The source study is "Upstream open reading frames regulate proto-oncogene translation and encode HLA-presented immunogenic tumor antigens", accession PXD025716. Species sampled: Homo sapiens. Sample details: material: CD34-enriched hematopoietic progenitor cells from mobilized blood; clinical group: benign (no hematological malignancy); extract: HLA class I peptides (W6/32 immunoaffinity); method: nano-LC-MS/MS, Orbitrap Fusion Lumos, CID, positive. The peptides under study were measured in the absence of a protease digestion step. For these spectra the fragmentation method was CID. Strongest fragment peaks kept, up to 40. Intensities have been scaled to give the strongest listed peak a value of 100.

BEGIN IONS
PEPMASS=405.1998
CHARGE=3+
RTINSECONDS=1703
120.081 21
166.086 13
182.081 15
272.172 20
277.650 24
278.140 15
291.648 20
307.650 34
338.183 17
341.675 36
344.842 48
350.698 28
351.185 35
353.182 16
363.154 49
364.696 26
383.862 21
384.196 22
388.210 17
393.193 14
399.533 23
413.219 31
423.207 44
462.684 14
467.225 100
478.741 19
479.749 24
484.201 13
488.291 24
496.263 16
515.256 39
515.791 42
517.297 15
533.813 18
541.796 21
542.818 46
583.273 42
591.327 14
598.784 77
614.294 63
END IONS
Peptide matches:
1) QEKDVFERY [near certain]
Monoisotopic mass: 1212.5775 Da
Bonds covered: 5 of 8
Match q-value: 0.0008
Organism: Homo sapiens
Assigned peaks:
m/z 120.08: imm(F)
m/z 182.08: y1
m/z 291.65: b5-H2O²⁺
m/z 307.65: y4²⁺
m/z 338.18: y2
m/z 467.23: y3
m/z 478.74: y7²⁺
m/z 484.20: b4-NH3
m/z 583.27: b5-NH3
m/z 614.29: y4